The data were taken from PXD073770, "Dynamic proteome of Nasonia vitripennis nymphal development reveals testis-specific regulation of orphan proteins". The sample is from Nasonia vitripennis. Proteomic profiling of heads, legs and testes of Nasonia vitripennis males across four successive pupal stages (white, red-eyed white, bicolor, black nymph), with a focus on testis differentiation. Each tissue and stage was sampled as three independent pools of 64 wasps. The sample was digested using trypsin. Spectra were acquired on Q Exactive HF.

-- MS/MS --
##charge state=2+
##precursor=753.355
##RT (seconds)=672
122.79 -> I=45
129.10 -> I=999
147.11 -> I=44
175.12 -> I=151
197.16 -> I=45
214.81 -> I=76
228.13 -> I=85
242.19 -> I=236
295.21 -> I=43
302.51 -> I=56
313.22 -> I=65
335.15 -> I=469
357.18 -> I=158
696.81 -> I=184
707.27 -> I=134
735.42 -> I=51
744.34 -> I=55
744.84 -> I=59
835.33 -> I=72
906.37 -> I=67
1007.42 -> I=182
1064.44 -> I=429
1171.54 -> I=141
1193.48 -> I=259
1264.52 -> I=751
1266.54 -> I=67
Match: LKAEGTAQQEDC(+57.02)R, probability 99%
Modifications: carbamidomethylation on C12; Monoisotopic mass: 1504.6940 Da; Backbone bonds with an ion: 10 of 12; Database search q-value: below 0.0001; Protein: Isoleucine--tRNA ligase, cytoplasmic (100119155, A0A7M7GD49); Residues: 742-754; Organism: Nasonia vitripennis; Observed mass: 1504.695 Da; Order taken from the database: Q9-D11
Explained peaks: {"y1": 175.12, "b2": 242.19, "b3-18": 295.21, "b3": 313.22, "y2": 335.15, "y12^2+": 696.81, "y5": 707.27, "p-18^2+": 744.34, "p-17^2+": 744.84, "y6": 835.33, "y7": 906.37, "y8": 1007.42, "y9": 1064.44, "b11": 1171.54, "y10": 1193.48, "y11": 1264.52}